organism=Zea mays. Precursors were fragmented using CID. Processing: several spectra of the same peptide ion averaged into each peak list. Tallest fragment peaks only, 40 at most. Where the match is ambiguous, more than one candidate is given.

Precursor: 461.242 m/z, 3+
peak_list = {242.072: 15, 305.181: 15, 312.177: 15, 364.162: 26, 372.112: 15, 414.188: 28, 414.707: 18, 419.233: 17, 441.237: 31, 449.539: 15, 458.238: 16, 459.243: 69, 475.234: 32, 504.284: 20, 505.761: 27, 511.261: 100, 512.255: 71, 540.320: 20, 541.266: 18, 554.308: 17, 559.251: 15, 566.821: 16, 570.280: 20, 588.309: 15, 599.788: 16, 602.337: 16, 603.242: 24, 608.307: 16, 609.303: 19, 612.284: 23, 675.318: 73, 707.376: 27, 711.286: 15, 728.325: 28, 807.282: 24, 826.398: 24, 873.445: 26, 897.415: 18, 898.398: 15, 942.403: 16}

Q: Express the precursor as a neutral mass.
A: With 1.00728 as the proton mass, (m/z − 1.00728) × 3 = 1380.704 Da.

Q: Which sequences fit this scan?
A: IHPYPVSEPGSAK
Conf.: firm
Could also be: none

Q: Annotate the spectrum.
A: {"305.181": "y3", "459.243": "y5", "588.309": "y6", "675.318": "y7", "511.261": "b4", "608.307": "b5", "707.376": "b6", "441.237": "y5-H2O", "570.280": "y6-H2O", "609.303": "b12-H2O++"}

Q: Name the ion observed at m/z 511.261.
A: mz=511.261; ion=b4; description=the first 4 residues (IHPY), charge 1+

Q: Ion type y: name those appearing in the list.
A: y3, y5, y6 and y7.

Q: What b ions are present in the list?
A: b4, b5 and b6.